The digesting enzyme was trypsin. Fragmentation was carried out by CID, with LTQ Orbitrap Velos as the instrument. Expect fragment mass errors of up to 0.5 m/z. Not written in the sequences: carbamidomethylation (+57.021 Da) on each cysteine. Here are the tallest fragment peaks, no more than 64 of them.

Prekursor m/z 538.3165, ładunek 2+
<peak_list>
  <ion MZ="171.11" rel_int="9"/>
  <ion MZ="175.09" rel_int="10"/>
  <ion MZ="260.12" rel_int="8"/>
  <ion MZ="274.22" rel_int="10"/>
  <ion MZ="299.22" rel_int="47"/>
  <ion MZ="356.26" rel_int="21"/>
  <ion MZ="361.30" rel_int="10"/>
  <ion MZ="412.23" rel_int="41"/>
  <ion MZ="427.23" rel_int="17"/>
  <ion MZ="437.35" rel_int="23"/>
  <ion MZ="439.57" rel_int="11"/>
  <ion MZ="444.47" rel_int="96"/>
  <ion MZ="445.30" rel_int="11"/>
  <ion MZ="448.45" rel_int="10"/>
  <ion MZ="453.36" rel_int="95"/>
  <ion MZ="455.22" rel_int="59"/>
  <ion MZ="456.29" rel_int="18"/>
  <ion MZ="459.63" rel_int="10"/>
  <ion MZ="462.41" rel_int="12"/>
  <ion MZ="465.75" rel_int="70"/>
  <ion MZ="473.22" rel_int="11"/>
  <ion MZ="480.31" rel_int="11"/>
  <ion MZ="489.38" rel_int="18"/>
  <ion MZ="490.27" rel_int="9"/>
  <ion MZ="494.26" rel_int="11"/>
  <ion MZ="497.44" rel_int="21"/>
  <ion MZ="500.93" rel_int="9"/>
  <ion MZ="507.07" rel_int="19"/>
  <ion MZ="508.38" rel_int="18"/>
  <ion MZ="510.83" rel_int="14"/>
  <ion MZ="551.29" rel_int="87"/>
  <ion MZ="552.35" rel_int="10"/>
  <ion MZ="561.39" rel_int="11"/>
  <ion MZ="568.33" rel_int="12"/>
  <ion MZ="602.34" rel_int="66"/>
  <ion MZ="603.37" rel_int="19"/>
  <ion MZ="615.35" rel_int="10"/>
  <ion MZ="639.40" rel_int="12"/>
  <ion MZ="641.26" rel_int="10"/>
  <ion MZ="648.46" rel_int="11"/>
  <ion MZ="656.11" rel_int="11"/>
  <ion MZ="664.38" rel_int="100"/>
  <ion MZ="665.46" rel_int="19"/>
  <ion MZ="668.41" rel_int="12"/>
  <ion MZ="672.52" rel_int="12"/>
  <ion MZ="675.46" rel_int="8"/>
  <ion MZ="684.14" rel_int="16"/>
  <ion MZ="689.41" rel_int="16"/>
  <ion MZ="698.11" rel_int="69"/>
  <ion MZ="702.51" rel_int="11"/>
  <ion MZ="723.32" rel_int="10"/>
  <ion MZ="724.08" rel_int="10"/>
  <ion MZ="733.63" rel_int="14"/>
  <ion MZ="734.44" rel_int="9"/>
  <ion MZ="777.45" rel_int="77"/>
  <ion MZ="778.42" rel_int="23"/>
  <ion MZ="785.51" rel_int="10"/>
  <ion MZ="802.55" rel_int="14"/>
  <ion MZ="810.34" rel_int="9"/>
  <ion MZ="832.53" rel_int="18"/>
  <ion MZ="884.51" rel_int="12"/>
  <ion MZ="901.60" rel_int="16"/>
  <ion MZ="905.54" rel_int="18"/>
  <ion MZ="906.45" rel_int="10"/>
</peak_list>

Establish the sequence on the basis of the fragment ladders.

The precursor at m/z 538.3165 with charge 2+ has a neutral mass of 1074.618 Da.

The y series goes from the C-terminus, and its starting value is water plus a proton (19.018):
y1 175.09: +156.07 = R
y2 274.22: +99.13 = V
y3 437.35: +163.13 = Y
y4 551.29: +113.94 = N
y5 664.38: +113.09 = L/I
y6 777.45: +113.07 = L/I
y7 905.54: +128.09 = K/Q
Difference between MH+ and the last y ion: 170.09 = tentatively A + V, or G + L/I, order unknown

b series (read from the N-terminus; start 1.007, a proton):
b2 171.11: +170.10 = tentatively A + V, or G + L/I, order unknown
b3 299.22: +128.11 = K/Q
b4 412.23: +113.01 = L/I
b6 639.40: +227.17 = tentatively A + R, or K/Q + V, or L/I + N, order unknown
b7 802.55: +163.15 = Y
b8 901.60: +99.05 = V
The last b ion falls 156.02 short of MH+ minus water, which corresponds to R

So far the sequence reads [gap 170.10](K/Q)LLNYVR, with masses in place of the unread parts. Leu and Ile weigh the same, so both are written L.

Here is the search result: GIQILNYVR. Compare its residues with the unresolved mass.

GI weighs 170.106, for the gap of 170.10.
The peptide's calculated mass is 1074.619 Da.

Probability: 0.99
Annotated peaks: 171.11 is b2, 175.09 is y1, 274.22 is y2, 299.22 is b3, 412.23 is b4, 437.35 is y3, 453.36 is y7++, 551.29 is y4, 552.35 is y4 isotope, 639.40 is b6, 664.38 is y5, 665.46 is y5 isotope, 777.45 is y6, 778.42 is y6 isotope, 802.55 is b7, 884.51 is b8-NH3, 901.60 is b8, 905.54 is y7, 906.45 is y7 isotope